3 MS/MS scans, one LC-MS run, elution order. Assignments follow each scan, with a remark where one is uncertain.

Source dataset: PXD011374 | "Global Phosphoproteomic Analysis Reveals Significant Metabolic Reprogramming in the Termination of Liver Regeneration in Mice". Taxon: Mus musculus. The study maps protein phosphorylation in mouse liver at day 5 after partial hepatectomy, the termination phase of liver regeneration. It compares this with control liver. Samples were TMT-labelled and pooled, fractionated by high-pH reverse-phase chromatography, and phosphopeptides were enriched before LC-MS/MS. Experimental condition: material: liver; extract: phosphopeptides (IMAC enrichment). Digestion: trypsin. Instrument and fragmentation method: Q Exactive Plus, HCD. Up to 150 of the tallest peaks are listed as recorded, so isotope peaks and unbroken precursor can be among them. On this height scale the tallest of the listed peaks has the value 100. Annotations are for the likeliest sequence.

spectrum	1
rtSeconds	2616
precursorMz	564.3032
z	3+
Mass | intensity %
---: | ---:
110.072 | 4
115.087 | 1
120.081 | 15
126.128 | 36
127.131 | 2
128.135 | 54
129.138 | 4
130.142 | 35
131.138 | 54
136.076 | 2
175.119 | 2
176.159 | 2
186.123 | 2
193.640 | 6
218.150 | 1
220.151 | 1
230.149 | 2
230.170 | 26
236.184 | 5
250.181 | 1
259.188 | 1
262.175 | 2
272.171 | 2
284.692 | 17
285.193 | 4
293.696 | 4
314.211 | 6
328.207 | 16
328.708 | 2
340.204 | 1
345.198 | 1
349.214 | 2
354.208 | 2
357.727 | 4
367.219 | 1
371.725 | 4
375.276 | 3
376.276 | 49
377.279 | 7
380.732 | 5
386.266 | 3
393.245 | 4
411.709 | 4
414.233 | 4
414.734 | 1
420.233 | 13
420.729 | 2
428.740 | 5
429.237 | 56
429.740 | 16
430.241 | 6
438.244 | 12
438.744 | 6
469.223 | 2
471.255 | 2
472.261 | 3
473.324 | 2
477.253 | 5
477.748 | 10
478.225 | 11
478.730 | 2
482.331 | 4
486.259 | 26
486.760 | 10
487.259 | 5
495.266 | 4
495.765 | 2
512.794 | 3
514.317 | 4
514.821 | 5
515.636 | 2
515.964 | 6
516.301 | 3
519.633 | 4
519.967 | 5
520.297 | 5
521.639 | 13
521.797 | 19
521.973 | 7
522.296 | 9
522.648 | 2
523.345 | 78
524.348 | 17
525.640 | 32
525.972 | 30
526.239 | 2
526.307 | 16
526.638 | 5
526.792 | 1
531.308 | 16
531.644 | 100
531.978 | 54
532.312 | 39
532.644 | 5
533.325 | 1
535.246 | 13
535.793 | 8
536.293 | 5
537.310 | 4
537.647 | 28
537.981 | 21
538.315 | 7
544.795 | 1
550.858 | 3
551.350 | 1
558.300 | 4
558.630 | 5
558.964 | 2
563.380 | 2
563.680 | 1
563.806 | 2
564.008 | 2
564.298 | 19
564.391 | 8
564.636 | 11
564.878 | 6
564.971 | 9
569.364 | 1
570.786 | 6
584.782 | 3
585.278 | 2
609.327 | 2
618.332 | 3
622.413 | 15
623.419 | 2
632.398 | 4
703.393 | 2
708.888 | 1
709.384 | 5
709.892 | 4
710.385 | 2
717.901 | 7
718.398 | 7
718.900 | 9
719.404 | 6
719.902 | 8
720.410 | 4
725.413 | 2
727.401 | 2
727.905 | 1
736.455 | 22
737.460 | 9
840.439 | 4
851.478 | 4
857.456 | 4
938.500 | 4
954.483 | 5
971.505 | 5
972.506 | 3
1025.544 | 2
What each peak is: 376.276 [y1 +K[TMT6plex]], 523.345 [y2 +F], 262.175 [y2^2], 622.413 [y3 +V], 736.455 [y4 +N], 851.478 [y5 +D], 1025.544 [y7 +SS], 193.640 [b1^2 +[TMT6plex]-R], 250.181 [b2^2 +L], 478.225 [b6^2], 535.246 [b7^2 +N], 584.782 [b8^2 +V], 482.331 [b2-NH3], 284.692 [b3-H3PO4^2], 328.207 [b4-H3PO4^2], 371.725 [b5-H3PO4^2], 411.709 [b5-H2O^2], 429.237 [b6-H3PO4^2], 469.223 [b6-H2O^2], 971.505 [b7-H3PO4], 486.259 [b7-H3PO4^2], 526.239 [b7-H2O^2], 535.793 [b8-H3PO4^2], 609.327 [b9-H3PO4^2], 531.644 [prec-H3PO4^3], 558.300 [prec-H2O^3], 558.630 [prec-NH3^3], 564.298 [prec^3], 120.081 [immonium F], 230.170 [whole tag], 126.128 [tag reporter], 127.131 [tag reporter], 128.135 [tag reporter], 129.138 [tag reporter], 130.142 [tag reporter], 131.138 [tag reporter], 285.193 [b3-H3PO4^2+i], 328.708 [b4-H3PO4^2+i], 377.279 [y1+i], 429.740 [b6-H3PO4^2+i], 430.241 [b6-H3PO4^2+2i], 478.730 [b6^2+i], 486.760 [b7-H3PO4^2+i], 487.259 [b7-H3PO4^2+2i], 524.348 [y2+i], 531.978 [prec-H3PO4^3+i], 532.312 [prec-H3PO4^3+2i], 532.644 [prec-H3PO4^3+3i], 536.293 [b8-H3PO4^2+i], 558.964 [prec-NH3^3+i], 564.636 [prec^3+i], 564.971 [prec^3+2i], 623.419 [y3+i], 737.460 [y4+i], 972.506 [b7-H3PO4+i]
Rank 1: [TMT6plex]-RLS[Phospho]SSDNVFK[TMT6plex]
Confidence in the match: more likely than not, 80%
Other possibilities: [TMT6plex]-RLSS[Phospho]SDNVFK[TMT6plex], less likely, 20%
Positional isomers that this scan does not fully resolve.

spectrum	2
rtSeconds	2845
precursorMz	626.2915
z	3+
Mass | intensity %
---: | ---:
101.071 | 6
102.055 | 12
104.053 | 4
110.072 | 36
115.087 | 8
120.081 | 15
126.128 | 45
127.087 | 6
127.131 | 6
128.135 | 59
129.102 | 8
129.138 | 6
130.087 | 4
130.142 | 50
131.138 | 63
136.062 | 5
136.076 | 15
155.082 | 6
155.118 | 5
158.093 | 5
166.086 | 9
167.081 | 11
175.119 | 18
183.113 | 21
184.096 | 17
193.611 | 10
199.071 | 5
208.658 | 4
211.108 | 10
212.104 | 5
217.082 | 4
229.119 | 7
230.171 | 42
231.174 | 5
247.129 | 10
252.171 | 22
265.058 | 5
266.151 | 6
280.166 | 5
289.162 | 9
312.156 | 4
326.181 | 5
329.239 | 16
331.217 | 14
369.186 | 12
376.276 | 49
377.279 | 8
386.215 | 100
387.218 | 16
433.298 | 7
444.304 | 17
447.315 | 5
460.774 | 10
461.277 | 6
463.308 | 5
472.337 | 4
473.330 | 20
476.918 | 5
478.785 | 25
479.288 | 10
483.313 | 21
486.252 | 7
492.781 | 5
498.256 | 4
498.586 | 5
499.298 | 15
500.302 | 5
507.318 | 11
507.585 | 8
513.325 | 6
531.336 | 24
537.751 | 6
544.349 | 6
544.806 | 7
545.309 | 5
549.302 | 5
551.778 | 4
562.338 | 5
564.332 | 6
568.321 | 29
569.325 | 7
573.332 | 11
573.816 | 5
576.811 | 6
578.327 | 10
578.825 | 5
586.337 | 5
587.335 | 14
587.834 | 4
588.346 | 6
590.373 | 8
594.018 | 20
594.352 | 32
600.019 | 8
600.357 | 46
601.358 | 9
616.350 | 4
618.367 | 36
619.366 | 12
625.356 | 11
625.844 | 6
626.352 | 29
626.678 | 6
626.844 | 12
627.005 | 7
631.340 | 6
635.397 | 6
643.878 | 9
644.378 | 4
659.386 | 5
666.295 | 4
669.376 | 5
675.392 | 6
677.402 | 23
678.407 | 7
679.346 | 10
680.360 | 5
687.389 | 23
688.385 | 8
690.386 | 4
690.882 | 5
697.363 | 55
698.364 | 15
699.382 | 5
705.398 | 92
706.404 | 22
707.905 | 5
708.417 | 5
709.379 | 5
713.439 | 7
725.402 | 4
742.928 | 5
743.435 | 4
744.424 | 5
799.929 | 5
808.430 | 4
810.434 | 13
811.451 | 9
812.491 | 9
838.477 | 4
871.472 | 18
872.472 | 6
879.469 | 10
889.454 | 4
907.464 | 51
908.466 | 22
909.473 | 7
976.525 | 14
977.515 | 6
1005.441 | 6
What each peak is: 175.119 [y1 +R], 289.162 [y3 +GG], 386.215 [y4 +P], 193.611 [y4^2], 499.298 [y5 +L], 666.295 [y6 +S[Phospho]], 331.217 [b1 +[TMT6plex]-T], 444.304 [b2 +I], 531.336 [b3 +S], 618.367 [b4 +S], 705.398 [b5 +S], 158.093 [y1-NH3], 369.186 [y4-NH3], 568.321 [y6-H3PO4], 697.363 [y7-H3PO4], 537.751 [y10-H3PO4^2], 513.325 [b3-H2O], 600.357 [b4-H2O], 687.389 [b5-H2O], 871.472 [b7-H3PO4], 590.373 [a4], 677.402 [a5], 212.104 [internal-PGG], 102.055 [immonium E], 230.171 [whole tag], 126.128 [tag reporter], 127.131 [tag reporter], 128.135 [tag reporter], 129.138 [tag reporter], 130.142 [tag reporter], 131.138 [tag reporter], 231.174 [whole tag+i], 387.218 [y4+i], 500.302 [y5+i], 569.325 [y6-H3PO4+i], 601.358 [b4-H2O+i], 619.366 [b4+i], 678.407 [a5+i], 698.364 [y7-H3PO4+i], 706.404 [b5+i], 872.472 [b7-H3PO4+i]
Rank 1: [TMT6plex]-TISSSPS[Phospho]IES[Phospho]LPGGR
Confidence in the match: almost certain, 98%
Other possibilities: none
Molecular formula: C70[13C]4H128N19[15N]O32P2
Explained intensity: 49%
Stretches of unproven order: P6-E9

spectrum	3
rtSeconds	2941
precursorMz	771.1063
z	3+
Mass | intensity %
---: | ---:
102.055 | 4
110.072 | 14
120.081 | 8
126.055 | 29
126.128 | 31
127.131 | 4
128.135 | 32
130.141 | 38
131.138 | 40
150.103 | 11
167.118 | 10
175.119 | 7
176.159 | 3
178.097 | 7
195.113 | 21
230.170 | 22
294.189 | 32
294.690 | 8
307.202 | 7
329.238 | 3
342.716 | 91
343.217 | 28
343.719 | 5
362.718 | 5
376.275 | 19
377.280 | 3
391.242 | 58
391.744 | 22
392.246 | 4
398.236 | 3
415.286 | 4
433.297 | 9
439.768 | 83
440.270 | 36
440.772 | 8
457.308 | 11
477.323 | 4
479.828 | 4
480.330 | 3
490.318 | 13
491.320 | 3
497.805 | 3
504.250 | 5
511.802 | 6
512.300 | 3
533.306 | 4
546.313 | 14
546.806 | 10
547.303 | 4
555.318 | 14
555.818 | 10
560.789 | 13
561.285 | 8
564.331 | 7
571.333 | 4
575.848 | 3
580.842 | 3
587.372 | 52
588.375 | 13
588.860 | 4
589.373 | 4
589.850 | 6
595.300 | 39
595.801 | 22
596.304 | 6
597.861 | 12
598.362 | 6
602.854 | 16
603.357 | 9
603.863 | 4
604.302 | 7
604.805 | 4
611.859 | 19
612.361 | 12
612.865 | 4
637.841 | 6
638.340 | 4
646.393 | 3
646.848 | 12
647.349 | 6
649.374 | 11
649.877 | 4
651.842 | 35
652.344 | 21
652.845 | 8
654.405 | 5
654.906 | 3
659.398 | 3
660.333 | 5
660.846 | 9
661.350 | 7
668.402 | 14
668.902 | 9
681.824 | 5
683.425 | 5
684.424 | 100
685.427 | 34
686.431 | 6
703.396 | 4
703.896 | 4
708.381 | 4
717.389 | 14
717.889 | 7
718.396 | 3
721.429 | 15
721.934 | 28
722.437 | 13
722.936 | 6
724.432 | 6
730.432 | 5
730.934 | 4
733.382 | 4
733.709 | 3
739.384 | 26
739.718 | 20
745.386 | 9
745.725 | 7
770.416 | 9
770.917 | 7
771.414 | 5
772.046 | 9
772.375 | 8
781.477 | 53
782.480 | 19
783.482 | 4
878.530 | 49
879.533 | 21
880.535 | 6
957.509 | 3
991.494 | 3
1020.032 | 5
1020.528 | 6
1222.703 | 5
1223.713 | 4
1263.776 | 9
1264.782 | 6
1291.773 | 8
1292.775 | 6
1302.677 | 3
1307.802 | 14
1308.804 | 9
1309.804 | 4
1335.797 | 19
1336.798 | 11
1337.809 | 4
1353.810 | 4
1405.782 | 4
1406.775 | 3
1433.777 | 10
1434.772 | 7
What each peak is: 376.275 [y1 +K[TMT6plex]], 433.297 [y2 +G], 490.318 [y3 +G], 587.372 [y4 +P], 294.189 [y4^2], 684.424 [y5 +P], 342.716 [y5^2], 781.477 [y6 +P], 391.242 [y6^2], 878.530 [y7 +P], 439.768 [y7^2], 457.308 [b2 +[TMT6plex]-AR], 504.250 [b8^2], 560.789 [b9^2 +L], 604.302 [b10^2 +S], 660.846 [b11^2 +L], 1433.777 [b12 +L], 717.389 [b12^2], 415.286 [y2-H2O], 724.432 [b5-H3PO4], 362.718 [b5-H3PO4^2], 398.236 [b6-H3PO4^2], 511.802 [b9-H3PO4^2], 555.318 [b10-H3PO4^2], 595.300 [b10-H2O^2], 1222.703 [b11-H3PO4], 1302.677 [b11-H2O], 611.859 [b11-H3PO4^2], 651.842 [b11-H2O^2], 1335.797 [b12-H3PO4], 668.402 [b12-H3PO4^2], 708.381 [b12-H2O^2], 1405.782 [a12], 167.118 [internal-PP-CO], 195.113 [internal-PP], 230.170 [whole tag], 126.128 [tag reporter], 127.131 [tag reporter], 128.135 [tag reporter], 130.141 [tag reporter], 131.138 [tag reporter], 294.690 [y4^2+i], 343.217 [y5^2+i], 343.719 [y5^2+2i], 377.280 [y1+i], 391.744 [y6^2+i], 392.246 [y6^2+2i], 440.270 [y7^2+i], 440.772 [y7^2+2i], 491.320 [y3+i], 512.300 [b9-H3PO4^2+i], 555.818 [b10-H3PO4^2+i], 588.375 [y4+i], 589.373 [y4+2i], 595.801 [b10-H2O^2+i], 596.304 [b10-H2O^2+2i], 604.805 [b10^2+i], 612.361 [b11-H3PO4^2+i], 612.865 [b11-H3PO4^2+2i], 652.344 [b11-H2O^2+i], 652.845 [b11-H2O^2+2i], 661.350 [b11^2+i], 668.902 [b12-H3PO4^2+i], 685.427 [y5+i], 686.431 [y5+2i], 717.889 [b12^2+i], 718.396 [b12^2+2i], 782.480 [y6+i], 783.482 [y6+2i], 879.533 [y7+i], 880.535 [y7+2i], 1223.713 [b11-H3PO4+i], 1336.798 [b12-H3PO4+i], 1337.809 [b12-H3PO4+2i], 1406.775 [a12+i], 1434.772 [b12+i]
Rank 1: [TMT6plex]-ARPTS[Phospho]AGGLSLLPPPPGGK[TMT6plex]
Confidence in the match: more likely than not, 75%
Other possibilities: [TMT6plex]-ARPT[Phospho]SAGGLSLLPPPPGGK[TMT6plex], less likely, 20%
Positional isomers that this scan does not fully resolve.